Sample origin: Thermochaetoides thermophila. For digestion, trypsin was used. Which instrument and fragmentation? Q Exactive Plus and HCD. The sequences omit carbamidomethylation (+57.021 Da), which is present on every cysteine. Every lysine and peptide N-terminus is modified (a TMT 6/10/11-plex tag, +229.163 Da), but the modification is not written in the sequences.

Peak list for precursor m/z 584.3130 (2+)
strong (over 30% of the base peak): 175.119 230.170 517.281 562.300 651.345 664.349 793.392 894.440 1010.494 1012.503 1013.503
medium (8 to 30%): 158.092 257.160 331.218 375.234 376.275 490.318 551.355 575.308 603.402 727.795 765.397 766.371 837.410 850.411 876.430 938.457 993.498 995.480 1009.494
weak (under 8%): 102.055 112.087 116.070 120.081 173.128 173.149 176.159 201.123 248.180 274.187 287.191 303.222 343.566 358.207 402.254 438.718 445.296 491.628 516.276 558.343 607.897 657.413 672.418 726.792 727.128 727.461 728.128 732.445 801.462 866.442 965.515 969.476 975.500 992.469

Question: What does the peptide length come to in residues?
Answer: 8 residues in total.

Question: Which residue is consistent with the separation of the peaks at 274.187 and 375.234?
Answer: The separation is 101.047, consistent with threonine (T) at residue mass 101.048.

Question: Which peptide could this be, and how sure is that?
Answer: TADFETVR
Probability correct: 0.99

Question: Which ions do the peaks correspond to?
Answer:
| m/z | ion |
|---|---|
| 102.055 | imm(E) |
| 112.087 | imm(R-NH3) |
| 120.081 | imm(F) |
| 158.092 | y1-NH3 |
| 173.128 | int(TV-CO) |
| 175.119 | y1 |
| 201.123 | int(TV) |
| 230.170 | intact tag |
| 257.160 | y2-NH3 |
| 274.187 | y2 |
| 303.222 | a1 |
| 331.218 | b1 |
| 358.207 | y3-NH3 |
| 375.234 | y3 |
| 402.254 | b2 |
| 517.281 | b3 |
| 575.308 | p-H2O++ |
| 651.345 | y5 |
| 664.349 | b4 |
| 765.397 | a5 |
| 766.371 | y6 |
| 793.392 | b5 |
| 837.410 | y7 |
| 866.442 | a6 |
| 876.430 | b6-H2O |
| 894.440 | b6 |
| 965.515 | a7 |
| 975.500 | b7-H2O |
| 993.498 | b7 |

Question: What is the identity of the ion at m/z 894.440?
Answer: Peak m/z 894.440 -> b6: the first 6 residues (TADFET), charge 1+.

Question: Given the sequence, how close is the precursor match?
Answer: The m/z should be 584.3140 in theory, so the error is -1.7 ppm.